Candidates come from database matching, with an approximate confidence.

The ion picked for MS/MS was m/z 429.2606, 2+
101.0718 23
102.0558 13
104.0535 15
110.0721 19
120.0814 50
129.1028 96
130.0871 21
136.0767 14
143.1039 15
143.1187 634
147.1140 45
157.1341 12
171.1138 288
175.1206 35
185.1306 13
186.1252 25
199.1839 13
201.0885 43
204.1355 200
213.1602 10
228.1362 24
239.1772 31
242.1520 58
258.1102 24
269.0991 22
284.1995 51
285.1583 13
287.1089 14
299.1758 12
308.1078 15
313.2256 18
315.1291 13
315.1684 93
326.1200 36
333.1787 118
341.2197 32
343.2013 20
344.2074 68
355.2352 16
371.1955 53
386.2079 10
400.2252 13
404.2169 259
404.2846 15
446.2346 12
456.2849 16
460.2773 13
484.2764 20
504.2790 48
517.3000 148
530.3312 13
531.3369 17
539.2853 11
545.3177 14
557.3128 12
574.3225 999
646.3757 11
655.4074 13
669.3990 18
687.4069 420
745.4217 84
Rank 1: GLIGIAEGK
Posterior probability: 99%
Mods: none; Formula: C38H68N10O12; Mass error: +5.6 ppm; Share of listed intensity explained: 84%; Neutral mass: 856.507 Da; Order not fixed by the main ion series: G1-L2
What each peak is: 102.0558: immonium E, 129.1028: y1-H2O, 130.0871: y1-NH3, 143.1187: a2, 147.1140: y1, 157.1341: internal-IA-CO, 171.1138: b2, 185.1306: internal-IA, 186.1252: y2-H2O, 201.0885: internal-AE, 204.1355: y2, 242.1520: internal-GIA, 258.1102: internal-AEG, 284.1995: b3, 313.2256: a4, 315.1684: y3-H2O, 333.1787: y3, 341.2197: b4, 344.2074: y7++, 355.2352: internal-IGIA, 371.1955: internal-GIAE, 386.2079: y4-H2O, 404.2169: y4, 517.3000: y5, 574.3225: y6, 669.3990: y7-H2O, 687.4069: y7

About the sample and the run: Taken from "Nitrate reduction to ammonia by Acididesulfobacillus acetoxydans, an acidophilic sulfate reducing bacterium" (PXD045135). The sample was prepared from Acididesulfobacillus acetoxydans. The sample: strain: DSM 29876; material: cells; medium: anoxic basal medium with glycerol and yeast extract; time: mid-exponential phase; treatment: nitrate as electron acceptor (20 mM nitrate). Proteolysis: trypsin. Acquisition: HCD on Orbitrap Exploris 480.